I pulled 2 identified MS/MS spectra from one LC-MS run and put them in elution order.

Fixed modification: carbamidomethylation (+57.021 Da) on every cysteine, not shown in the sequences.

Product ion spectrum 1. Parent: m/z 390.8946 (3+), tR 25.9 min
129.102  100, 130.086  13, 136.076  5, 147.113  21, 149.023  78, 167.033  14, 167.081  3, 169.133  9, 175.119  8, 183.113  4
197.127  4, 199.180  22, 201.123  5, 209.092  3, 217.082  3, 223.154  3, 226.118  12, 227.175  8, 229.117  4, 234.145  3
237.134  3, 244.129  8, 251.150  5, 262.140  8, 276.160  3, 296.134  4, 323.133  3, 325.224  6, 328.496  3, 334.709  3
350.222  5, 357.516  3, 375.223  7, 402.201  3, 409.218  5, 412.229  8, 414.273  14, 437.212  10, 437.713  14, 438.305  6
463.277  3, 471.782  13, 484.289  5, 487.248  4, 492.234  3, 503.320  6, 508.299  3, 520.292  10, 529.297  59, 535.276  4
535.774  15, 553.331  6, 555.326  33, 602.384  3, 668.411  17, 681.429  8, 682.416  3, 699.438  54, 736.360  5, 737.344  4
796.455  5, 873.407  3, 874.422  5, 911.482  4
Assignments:
129.102  y1-H2O+
130.086  y1-NH3+
147.113  y1+
201.123  a2+
229.117  b2+
244.129  y2-H2O+
262.140  y2+
325.224  internal KPV
350.222  y6++
375.223  y3+
414.273  y7++
438.305  internal PVKI
463.277  y8-NH3++
471.782  y8++
503.320  y4+
520.292  y9-H2O++
529.297  y9++
553.331  internal PVKID
602.384  y5+
681.429  y6-H2O+
682.416  y6-NH3+
699.438  y6+
796.455  b7+
Putative peptide: IDDKPVKIDK (99%)
Theoretical neutral mass: 1169.6656 Da

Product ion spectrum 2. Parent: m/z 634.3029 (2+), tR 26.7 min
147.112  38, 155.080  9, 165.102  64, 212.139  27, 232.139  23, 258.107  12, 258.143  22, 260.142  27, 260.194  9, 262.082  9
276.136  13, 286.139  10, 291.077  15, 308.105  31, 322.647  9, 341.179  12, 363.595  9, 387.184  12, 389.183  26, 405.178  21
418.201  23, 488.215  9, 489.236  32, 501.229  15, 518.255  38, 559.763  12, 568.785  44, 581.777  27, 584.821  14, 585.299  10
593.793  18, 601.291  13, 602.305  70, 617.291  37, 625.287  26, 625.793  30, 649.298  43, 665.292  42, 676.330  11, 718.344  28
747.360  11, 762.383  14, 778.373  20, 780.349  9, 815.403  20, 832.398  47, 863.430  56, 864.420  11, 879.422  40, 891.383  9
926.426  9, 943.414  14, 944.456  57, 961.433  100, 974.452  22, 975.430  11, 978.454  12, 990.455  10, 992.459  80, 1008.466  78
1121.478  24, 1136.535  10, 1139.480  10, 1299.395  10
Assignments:
147.112  y1+
258.143  y2-H2O+
260.142  b2+
387.184  y3-NH3+
389.183  b3+
488.215  b8-NH3++
501.229  y4-NH3+
518.255  y4+
568.785  y9++
585.299  b5-H2O+
601.291  y5-CH4SO+
602.305  parent-CH4SO++
625.793  parent-NH3++
665.292  y5+
778.373  y6+
879.422  y7+
974.452  b8-H2O+
975.430  b8-NH3+
990.455  y8-H2O+
992.459  b8+
1008.466  y8+
1121.478  b9+
Putative peptide: MKETIM(ox)NQEK (98%)
Theoretical neutral mass: 1266.5948 Da

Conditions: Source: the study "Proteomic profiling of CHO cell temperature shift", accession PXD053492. This sample is of Cricetulus griseus origin. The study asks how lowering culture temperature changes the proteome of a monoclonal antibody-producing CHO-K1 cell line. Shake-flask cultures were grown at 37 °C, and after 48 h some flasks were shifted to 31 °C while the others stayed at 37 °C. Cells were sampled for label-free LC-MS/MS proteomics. Recorded for this sample: strain: CHO-K1 (monoclonal antibody producing); material: cells; medium: SFM-II; treatment: 37 °C (no shift). Digested with trypsin. MS2 spectra: HCD, acquired on Orbitrap Eclipse.